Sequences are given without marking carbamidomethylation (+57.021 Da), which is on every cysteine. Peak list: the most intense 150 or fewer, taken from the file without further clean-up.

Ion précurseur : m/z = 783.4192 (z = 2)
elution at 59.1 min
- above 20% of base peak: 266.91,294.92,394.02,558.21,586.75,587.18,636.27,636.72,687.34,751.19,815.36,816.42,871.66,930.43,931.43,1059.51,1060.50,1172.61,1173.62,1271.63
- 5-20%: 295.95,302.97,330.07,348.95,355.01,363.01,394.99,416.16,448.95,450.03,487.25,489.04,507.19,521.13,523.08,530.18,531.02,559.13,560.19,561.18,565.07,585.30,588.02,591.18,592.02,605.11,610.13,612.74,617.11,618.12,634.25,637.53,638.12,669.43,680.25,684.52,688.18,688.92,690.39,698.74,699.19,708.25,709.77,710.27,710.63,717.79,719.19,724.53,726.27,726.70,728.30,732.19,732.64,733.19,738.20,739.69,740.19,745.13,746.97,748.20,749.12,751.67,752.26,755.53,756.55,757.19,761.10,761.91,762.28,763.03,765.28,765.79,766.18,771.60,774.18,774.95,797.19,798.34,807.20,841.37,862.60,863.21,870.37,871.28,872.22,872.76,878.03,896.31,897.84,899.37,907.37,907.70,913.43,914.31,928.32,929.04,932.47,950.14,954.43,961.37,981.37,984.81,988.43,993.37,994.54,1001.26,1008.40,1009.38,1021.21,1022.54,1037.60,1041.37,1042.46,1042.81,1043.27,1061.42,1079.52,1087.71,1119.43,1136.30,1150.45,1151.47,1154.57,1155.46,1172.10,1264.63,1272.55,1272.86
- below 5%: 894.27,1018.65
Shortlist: {"FFVLEDQEAALKR": "99%"}
Modifications: none; Molecular formula: C72H112N18O21; Calculated mass: 1564.8249 Da; Order not fixed by the main ion series: L11-R13
Annotation: b3 (394.02) | b3 13C (394.99) | y3 (416.16) | y4 (487.25) | b4 (507.19) | y9++ (530.18) | y5 (558.21) | y5 13C (559.13) | y10++ (586.75) | b5 (636.27) | y11++ (636.72) | y6-H2O (669.43) | y6 (687.34) | y6 13C (688.18) | y12++ (709.77) | b6-H2O (733.19) | b6 (751.19) | y7-NH3 (798.34) | y7 (815.36) | y7 13C (816.42) | y8-NH3 (913.43) | y8 (930.43) | y8 13C (931.43) | b8 (1008.40) | y9-NH3 (1042.46) | y9 (1059.51) | y9 13C (1060.50) | b9 (1079.52) | b10 (1150.45) | b10 13C (1151.47) | y10-H2O (1154.57) | y10 (1172.61) | y10 13C (1173.62) | y11 (1271.63) | y11 13C (1272.55)

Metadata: The sample was prepared from Rhizobium cf. leguminosarum. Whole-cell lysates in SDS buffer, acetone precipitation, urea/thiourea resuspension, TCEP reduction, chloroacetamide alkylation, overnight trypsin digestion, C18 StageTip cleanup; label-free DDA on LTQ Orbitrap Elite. Experimental condition: material: whole cell lysate; treatment: sulfoquinovose. The peptides result from digestion with trypsin. Instrument: LTQ Orbitrap Elite; fragmentation: CID. Low-resolution MS/MS; allow 0.5 m/z on fragment masses.